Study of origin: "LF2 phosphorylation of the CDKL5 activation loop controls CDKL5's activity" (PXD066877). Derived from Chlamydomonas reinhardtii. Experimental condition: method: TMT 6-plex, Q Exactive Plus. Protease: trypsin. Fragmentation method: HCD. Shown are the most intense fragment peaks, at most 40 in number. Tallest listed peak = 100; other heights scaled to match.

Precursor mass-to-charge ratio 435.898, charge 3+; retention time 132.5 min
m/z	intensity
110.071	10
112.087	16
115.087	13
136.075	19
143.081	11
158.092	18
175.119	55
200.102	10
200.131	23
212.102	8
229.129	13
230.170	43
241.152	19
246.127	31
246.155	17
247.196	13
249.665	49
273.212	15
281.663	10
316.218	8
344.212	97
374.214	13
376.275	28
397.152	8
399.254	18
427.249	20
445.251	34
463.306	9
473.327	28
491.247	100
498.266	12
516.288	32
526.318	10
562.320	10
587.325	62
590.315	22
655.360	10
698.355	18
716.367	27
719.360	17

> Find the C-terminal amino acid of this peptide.
R = arginine.

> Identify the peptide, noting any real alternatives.
(+229.16)-NM(+15.99)VEAAAQAR, confident, 99%

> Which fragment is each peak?
112.087: R-NH3 immonium, 115.087: int AA-CO, 143.081: int AA, 158.092: y1-NH3, 175.119: y1, 200.102: int AQ, 229.129: y2-NH3, 230.170: intact tag, 246.155: y2, 316.218: a1, 344.212: b1, 374.214: y3, 427.249: b2-CH4SO, 445.251: y4, 491.247: b2, 516.288: y5, 526.318: b3-CH4SO, 562.320: a3, 587.325: y6, 590.315: b3, 655.360: b4-CH4SO, 698.355: y7-H2O, 716.367: y7, 719.360: b4

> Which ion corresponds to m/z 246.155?
m/z 246.155, ion y2, the last 2 residues (AR), charge 1+.